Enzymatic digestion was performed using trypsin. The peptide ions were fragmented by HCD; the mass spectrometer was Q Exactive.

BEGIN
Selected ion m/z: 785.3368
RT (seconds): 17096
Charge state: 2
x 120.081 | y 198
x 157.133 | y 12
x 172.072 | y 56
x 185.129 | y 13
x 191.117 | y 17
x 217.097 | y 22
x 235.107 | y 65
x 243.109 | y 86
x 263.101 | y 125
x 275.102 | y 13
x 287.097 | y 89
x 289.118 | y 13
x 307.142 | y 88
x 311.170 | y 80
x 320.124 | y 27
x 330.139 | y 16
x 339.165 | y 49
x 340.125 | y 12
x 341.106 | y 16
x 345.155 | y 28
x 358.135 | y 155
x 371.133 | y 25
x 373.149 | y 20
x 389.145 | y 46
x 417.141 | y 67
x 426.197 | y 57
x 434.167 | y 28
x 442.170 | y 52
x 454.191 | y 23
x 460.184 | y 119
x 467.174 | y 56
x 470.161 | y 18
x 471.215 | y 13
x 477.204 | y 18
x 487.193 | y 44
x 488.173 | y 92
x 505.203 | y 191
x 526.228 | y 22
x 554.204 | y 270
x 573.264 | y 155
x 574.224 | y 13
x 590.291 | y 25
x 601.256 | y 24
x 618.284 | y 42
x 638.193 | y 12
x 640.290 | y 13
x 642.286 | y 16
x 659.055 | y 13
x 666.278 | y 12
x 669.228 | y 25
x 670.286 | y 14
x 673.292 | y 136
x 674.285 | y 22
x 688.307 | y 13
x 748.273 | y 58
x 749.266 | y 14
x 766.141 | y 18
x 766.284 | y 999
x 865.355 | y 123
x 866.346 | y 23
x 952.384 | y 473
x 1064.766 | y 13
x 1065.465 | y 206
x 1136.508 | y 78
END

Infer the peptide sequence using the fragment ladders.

Taking the precursor at m/z 785.3368 with its charge of 2+, we get a neutral mass of 1568.659 Da.

Stepping through the y ions from the C-terminus, beginning from water plus a proton (19.018):
y2 307.142: +288.124 = a gap that fits C(+57.02) + K (order open)
y3 467.174: +160.032 = C(+57.02)
y4 554.204: +87.030 = S
y5 669.228: +115.024 = D
y6 766.284: +97.056 = P
y7 865.355: +99.071 = V
y8 952.384: +87.029 = S
y9 1065.465: +113.081 = L/I
y10 1136.508: +71.043 = A
From the last y ion to the whole peptide (MH+): 433.16 = a gap, not read here

Starting from a proton (1.007), the b series reads from the N-terminus:
b2 263.101: +262.094 = a gap that fits D + F, or M + M (order open)
b3 320.124: +57.023 = G
b4 434.167: +114.043 = N
b5 505.203: +71.036 = A
b6 618.284: +113.081 = L/I

Partial sequence: (262.094 Da)GNALSVPDSC(cam)(288.124 Da). Leu and Ile weigh the same, so both are written L.

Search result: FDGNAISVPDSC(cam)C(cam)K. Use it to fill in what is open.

262.094 = FD (calculated 262.095)
288.124 = C(cam)K (calculated 288.126)
Total: 1568.660 Da calculated, 1568.659 Da from the precursor.

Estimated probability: 0.99
Peak labels: {"imm(F)": 120.081, "int AI-CO": 157.133, "int GN": 172.072, "int AI": 185.129, "a2+": 235.107, "int GNA": 243.109, "b2+": 263.101, "int DGN": 287.097, "y2+": 307.142, "b3+": 320.124, "int DGNA": 358.135, "b4-NH3+": 417.141, "b4+": 434.167, "y3+": 467.174, "b5-H2O+": 487.193, "b5-NH3+": 488.173, "b5+": 505.203, "y4+": 554.204, "a6+": 590.291, "b6-NH3+": 601.256, "b6+": 618.284, "y5+": 669.228, "y6-H2O+": 748.273, "y6-NH3+": 749.266, "y6+": 766.284, "y7+": 865.355, "y8+": 952.384, "y9+": 1065.465, "y10+": 1136.508}